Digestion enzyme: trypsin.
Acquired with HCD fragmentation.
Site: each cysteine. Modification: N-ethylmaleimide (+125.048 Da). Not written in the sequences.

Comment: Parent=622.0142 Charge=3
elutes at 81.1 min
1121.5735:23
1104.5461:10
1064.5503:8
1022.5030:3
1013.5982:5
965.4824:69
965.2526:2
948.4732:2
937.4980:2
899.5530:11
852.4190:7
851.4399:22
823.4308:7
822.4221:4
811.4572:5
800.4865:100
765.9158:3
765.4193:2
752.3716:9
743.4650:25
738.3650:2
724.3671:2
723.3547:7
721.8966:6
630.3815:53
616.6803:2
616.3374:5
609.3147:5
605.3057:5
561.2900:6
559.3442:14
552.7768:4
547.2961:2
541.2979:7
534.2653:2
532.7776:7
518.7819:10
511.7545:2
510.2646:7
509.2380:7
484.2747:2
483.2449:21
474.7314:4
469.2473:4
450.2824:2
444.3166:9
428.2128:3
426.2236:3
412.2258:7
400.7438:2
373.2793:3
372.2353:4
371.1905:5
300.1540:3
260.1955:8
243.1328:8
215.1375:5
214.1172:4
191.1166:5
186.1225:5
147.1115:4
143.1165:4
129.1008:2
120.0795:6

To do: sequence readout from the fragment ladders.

The neutral mass is 1863.021 Da for the 3+ precursor at m/z 622.0142.

y series | from C-terminus | start H2O + H+ (19.018):
y1 147.1115: +128.0937 = K
y2 260.1955: +113.0840 = L/I
y3 373.2793: +113.0838 = L/I
y4 444.3166: +71.0373 = A
y5 559.3442: +115.0276 = D
y6 630.3815: +71.0373 = A
y7 743.4650: +113.0835 = L/I
y8 800.4865: +57.0215 = G
y9 899.5530: +99.0665 = V
y10 1013.5982: +114.0452 = N
Last y -> MH+ (whole peptide): 850.43 = a gap, not read here

Take a proton (1.007) as the start and read the b series from the N-terminus:
b2 243.1328: +242.1255 = a gap (could be E + L/I, or K + N, in either order)
b3 300.1540: +57.0212 = G
b5 534.2653: +234.1113 = a gap (could be A + Y, or F + S, or H + P, in either order)
b6 605.3057: +71.0404 = A
b7 752.3716: +147.0659 = F
b8 851.4399: +99.0683 = V
b9 965.4824: +114.0425 = N
b10 1064.5503: +99.0679 = V
b11 1121.5735: +57.0232 = G

From these steps alone: [242.1255 Da]G[234.1113 Da]AFVNVGLADALLK. Any L could be I.

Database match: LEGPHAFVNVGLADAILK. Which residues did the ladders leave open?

LE accounts for the 242.1255 gap (calc. 242.127).
PH accounts for the 234.1113 gap (calc. 234.112).
Calculated mass 1863.025 Da; observed 1863.021 Da.

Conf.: 99%
Peaks accounted for:
m/z 120.0795: immonium F
m/z 129.1008: y1-H2O
m/z 147.1115: y1
m/z 186.1225: internal VN-CO
m/z 214.1172: internal VN
m/z 215.1375: a2
m/z 243.1328: b2
m/z 260.1955: y2
m/z 300.1540: b3
m/z 371.1905: internal LADA
m/z 372.2353: y7^2
m/z 373.2793: y3
m/z 400.7438: y8^2
m/z 426.2236: b8^2
m/z 444.3166: y4
m/z 450.2824: y9^2
m/z 474.7314: b9-NH3^2
m/z 483.2449: b9^2
m/z 532.7776: b10^2
m/z 534.2653: b5
m/z 552.7768: b11-NH3^2
m/z 559.3442: y5
m/z 561.2900: b11^2
m/z 605.3057: b6
m/z 609.3147: b12-NH3^2
m/z 616.3374: p-NH3^3
m/z 630.3815: y6
m/z 743.4650: y7
m/z 752.3716: b7
m/z 800.4865: y8
m/z 811.4572: y16^2
m/z 851.4399: b8
m/z 899.5530: y9
m/z 965.4824: b9
m/z 1013.5982: y10
m/z 1064.5503: b10
m/z 1104.5461: b11-NH3
m/z 1121.5735: b11